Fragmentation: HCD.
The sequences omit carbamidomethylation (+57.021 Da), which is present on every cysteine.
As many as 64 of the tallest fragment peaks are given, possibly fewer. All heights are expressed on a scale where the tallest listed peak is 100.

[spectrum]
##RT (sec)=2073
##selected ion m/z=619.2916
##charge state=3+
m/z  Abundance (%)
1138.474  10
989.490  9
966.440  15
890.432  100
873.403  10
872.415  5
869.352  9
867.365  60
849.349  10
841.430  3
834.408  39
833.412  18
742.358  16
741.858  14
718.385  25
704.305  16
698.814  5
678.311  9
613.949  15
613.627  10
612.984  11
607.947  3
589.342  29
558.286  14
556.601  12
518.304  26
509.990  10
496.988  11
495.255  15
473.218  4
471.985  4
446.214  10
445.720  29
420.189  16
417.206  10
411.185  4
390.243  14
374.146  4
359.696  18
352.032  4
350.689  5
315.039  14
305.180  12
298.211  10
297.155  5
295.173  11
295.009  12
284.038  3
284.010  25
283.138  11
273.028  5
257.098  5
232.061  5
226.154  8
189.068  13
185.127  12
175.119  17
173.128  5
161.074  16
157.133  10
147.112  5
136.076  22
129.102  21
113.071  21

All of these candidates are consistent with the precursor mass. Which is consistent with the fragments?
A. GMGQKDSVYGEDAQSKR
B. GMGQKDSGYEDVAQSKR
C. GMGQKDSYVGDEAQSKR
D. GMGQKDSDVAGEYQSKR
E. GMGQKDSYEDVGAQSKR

Selected: C, GMGQKDSYVGDEAQSKR. How many b and y ions match? 15 for A, 10 for B, 21 for C, 8 for D and 13 for E.

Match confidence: firm, 99%
Peak labels:
136.076,imm. Y
161.074,a2
175.119,y1
189.068,b2
295.173,y5 2+
350.689,y6-H2O 2+
359.696,y6 2+
374.146,b4
390.243,y3
417.206,y7 2+
445.720,y8 2+
495.255,y9 2+
518.304,y4
556.601,y15 3+
589.342,y5
613.627,parent-NH3 3+
704.305,b7
718.385,y6
741.858,y13 2+
742.358,y13 2+ isotope
833.412,y7
834.408,y15 2+
849.349,b8-H2O
867.365,b8
872.415,y8-H2O
873.403,y8-NH3
890.432,y8
966.440,b9
989.490,y9
1138.474,b11